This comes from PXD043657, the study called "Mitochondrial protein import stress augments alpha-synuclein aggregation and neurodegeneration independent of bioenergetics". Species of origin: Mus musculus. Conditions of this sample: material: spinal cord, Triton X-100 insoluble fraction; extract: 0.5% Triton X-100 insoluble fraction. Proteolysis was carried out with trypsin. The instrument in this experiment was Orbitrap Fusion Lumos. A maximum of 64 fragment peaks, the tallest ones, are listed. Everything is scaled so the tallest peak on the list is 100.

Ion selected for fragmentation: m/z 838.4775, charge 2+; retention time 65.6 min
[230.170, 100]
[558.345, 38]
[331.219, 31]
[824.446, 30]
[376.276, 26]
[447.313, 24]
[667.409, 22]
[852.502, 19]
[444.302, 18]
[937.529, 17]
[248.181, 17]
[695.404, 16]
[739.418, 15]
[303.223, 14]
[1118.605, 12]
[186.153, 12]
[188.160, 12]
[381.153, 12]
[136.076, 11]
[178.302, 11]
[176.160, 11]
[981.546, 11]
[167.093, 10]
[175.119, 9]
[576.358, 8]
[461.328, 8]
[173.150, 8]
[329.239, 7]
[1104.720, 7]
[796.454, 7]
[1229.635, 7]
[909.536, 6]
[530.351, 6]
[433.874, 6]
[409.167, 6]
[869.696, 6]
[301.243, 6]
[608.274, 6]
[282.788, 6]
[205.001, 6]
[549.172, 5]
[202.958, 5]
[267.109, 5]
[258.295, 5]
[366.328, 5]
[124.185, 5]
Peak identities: 376.276 (y1), 447.313 (y2), 576.358 (y3), 739.418 (y4), 852.502 (y5), 981.546 (y6), 1118.605 (y7), 331.219 (b1), 444.302 (b2), 558.345 (b3), 695.404 (b4), 824.446 (b5), 937.529 (b6), 1229.635 (b8), 303.223 (a1), 530.351 (a3), 667.409 (a4), 796.454 (a5), 909.536 (a6), 267.109 (internal HE), 381.153 (internal NHE), 136.076 (Imm-Y), 230.170 (whole tag)
Shortlist:
* [TMT6plex]-TLNHEIYEAK[TMT6plex] - 99%
Monoisotopic mass: 1674.9347 Da; Error: +3.4 ppm; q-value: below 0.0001; Protein: Amine oxidase [flavin-containing] B (Maob, Q8BW75); Location: 249-258; Species: Mus musculus; Precursor neutral mass: 1674.940 Da